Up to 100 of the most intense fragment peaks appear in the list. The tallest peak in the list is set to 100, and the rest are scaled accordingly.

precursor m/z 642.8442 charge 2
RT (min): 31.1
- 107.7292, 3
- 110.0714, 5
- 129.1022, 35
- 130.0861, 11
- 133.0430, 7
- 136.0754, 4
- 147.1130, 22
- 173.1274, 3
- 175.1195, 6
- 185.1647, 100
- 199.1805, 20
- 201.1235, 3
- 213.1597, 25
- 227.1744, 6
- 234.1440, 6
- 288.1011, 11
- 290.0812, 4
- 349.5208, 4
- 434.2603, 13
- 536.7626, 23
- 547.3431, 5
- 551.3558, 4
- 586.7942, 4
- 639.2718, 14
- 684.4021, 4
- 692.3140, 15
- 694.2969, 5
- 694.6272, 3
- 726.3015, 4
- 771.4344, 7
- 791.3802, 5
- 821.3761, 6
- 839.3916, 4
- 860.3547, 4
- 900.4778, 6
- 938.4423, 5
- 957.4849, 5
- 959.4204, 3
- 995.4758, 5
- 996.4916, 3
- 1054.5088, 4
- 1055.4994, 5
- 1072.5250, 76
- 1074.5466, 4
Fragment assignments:
147.1130 y1 +K
234.1440 y2 +S
434.2603 y4 +SL
547.3431 y5 +I
684.4021 y6 +H
771.4344 y7 +S
900.4778 y8 +Q(deam)
1072.5250 y10 +N(deam)G
536.7626 y10(2+)
213.1597 b2 +LV
129.1022 y1-H2O
130.0861 y1-NH3
1054.5088 y10-H2O
1055.4994 y10-NH3
185.1647 a2
173.1274 IS-CO internal
201.1235 IS internal
110.0714 imm H
Putative peptide: LVN(deam)GQ(deam)SHISLSK
Confidence: secure
Could also be: none
Elemental formula: C55H93N15O20 | Precursor mass error: +1.3 ppm | Matched intensity: 69% | Observed mass: 1283.674 Da | Stretches of unproven order: L1-V2, N3-G4, S9-L10

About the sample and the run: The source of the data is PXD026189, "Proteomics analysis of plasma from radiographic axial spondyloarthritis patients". organism=Homo sapiens. Plasma proteomics of biologic-naive axial spondyloarthritis patients before and during treatment with the TNF inhibitor adalimumab, sampled at baseline, day 3-5, week 2 and week 14. Patients were classified as responders or non-responders by ASAS20 at week 14 to find markers of treatment effect and response. Conditions of this sample: material: depleted plasma; treatment: adalimumab; clinical group: axial spondyloarthritis, non-responder. Digestion: trypsin. Measured on Q Exactive HF.